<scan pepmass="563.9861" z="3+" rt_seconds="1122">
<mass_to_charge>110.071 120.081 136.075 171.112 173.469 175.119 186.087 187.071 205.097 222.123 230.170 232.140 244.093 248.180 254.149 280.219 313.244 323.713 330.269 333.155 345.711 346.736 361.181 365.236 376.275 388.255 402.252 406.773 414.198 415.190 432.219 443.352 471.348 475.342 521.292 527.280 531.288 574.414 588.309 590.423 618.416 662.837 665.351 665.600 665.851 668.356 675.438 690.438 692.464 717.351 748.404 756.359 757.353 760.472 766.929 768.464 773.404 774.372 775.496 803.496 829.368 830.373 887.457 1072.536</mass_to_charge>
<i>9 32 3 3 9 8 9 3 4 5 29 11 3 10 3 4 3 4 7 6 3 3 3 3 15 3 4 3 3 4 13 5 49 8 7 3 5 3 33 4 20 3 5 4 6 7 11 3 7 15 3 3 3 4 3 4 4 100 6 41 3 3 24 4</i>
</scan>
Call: K(tmt)LFGQIGEGVAEGR
Confidence in the match: near certain
Runners-up: none in contention
Mods: a TMT 6/10/11-plex tag on K1; Monoisotopic mass: 1688.9413 Da; Mass error: -2.8 ppm; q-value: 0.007; From protein: L-glutamate gamma-semialdehyde dehydrogenase (CTHT_0060010, G0SEX2); Protein positions: 277-290; Protein's organism: Chaetomium thermophilum; Precursor neutral mass: 1688.936 Da; Order taken from the database: K1-L2
Annotated peaks: 120.081 = immonium F | 171.112 = IG internal | 175.119 = y1 | 186.087 = GQ internal | 187.071 = GE internal | 205.097 = FG internal | 230.170 = cleaved tag | 232.140 = y2 | 244.093 = GEG internal | 330.269 = a1 | 333.155 = FGQ internal | 361.181 = y3 | 402.252 = b5²⁺ | 415.190 = y4-NH3 | 432.219 = y4 | 443.352 = a2 | 471.348 = b2 | 531.288 = y5 | 588.309 = y6 | 590.423 = a3 | 618.416 = b3 | 675.438 = b4 | 717.351 = y7 | 756.359 = y8-H2O | 757.353 = y8-NH3 | 774.372 = y8 | 803.496 = b5 | 887.457 = y9 | 1072.536 = y11

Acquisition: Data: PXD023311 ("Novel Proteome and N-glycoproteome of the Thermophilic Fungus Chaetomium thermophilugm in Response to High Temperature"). The sample material stems from Thermochaetoides thermophila. Conditions of this sample: strain: CGMCC 3.17990; material: mycelium; medium: CCM medium; time: 3 days growth; temperature: 30, 50 and 55 °C mixed in one TMT set; fraction: 3. Digestion enzyme: trypsin. The spectra come from Q Exactive Plus, and fragmentation was by HCD.